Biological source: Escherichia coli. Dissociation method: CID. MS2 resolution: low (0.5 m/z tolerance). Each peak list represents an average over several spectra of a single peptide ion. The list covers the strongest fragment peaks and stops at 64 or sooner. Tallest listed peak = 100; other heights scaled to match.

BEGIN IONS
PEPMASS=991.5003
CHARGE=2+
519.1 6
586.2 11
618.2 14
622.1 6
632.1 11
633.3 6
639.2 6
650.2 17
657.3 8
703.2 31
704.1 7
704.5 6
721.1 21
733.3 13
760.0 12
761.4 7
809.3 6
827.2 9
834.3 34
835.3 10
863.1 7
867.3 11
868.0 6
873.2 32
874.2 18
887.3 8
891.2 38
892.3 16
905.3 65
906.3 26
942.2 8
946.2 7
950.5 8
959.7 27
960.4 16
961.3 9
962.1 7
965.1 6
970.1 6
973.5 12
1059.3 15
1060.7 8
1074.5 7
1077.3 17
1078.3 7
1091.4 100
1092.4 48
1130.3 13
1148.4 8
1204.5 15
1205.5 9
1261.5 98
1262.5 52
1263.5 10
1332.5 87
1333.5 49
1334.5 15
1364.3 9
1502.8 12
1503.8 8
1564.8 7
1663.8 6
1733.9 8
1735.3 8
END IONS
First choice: TM[Oxidation]AC[Carbamidomethyl]GIAGLSVATDSLSAIK - 0.99
Calculated mass: 1980.9860 Da
Intensity explained: 80%
Bonds covered: 10 of 19
Protein: PFL-like enzyme TdcE (tdcE, P42632)
Protein positions: 526-545
Order not shown by the fragments: T1-M2, A3-C4, G5-I6, S10-V11, S15-K20
Fragment ions: y11 at 1091.4 | y13 at 1261.5 | y14 at 1332.5 | y9 at 905.3 | y13 13C at 1262.5 | y14 13C at 1333.5 | y11 13C at 1092.4 | b9 at 891.2 | y8 at 834.3 | b9-H2O at 873.2 | b7-H2O at 703.2 | y9 13C at 906.3 | b7 at 721.1 | b9-H2O 13C at 874.2 | b6 at 650.2 | b11 at 1077.3 | b9 13C at 892.3 | y12 at 1204.5 | b11-H2O at 1059.3 | y6 at 618.2 | b12-H2O at 1130.3 | y7 at 733.3 | b8-H2O at 760.0 | y16 at 1502.8 | y18++ at 867.3 | b6-H2O at 632.1 | y8 13C at 835.3 | y12 13C at 1205.5 | b14 at 1364.3 | b12 at 1148.4 | y16 13C at 1503.8 | y9-H2O at 887.3 | a9 at 863.1 | b11 13C at 1078.3 | y11-NH3 at 1074.5 | a6 at 622.1 | b5-H2O at 519.1